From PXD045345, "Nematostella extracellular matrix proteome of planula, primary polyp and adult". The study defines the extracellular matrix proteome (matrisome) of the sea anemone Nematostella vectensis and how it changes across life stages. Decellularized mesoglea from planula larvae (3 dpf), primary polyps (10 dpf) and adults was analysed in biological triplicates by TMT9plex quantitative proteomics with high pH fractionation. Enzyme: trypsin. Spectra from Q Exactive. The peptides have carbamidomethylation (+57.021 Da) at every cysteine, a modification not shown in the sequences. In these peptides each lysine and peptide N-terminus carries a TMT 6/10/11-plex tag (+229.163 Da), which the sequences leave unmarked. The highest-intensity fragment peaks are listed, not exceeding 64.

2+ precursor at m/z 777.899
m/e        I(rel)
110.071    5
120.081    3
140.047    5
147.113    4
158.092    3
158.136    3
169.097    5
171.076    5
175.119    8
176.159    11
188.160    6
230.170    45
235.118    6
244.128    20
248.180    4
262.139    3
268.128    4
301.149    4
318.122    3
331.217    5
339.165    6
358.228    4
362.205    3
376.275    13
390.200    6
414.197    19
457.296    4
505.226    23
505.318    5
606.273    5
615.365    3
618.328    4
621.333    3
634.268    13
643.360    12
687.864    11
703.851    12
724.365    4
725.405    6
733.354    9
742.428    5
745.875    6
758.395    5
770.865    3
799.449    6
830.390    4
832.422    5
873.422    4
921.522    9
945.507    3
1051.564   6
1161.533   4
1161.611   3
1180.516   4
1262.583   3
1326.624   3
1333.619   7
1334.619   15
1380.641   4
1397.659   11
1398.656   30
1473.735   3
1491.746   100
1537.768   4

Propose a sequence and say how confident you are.
CDEPVGYEK - very strong, 99%

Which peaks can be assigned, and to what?
230.170 [whole tag]; 505.226 [b2]; 376.275 [y1]; 634.268 [b3]; 921.522 [y6]; 725.405 [y4]; 390.200 [b1]; 606.273 [a3]; 505.318 [y2]; 830.390 [b5]; 362.205 [a1]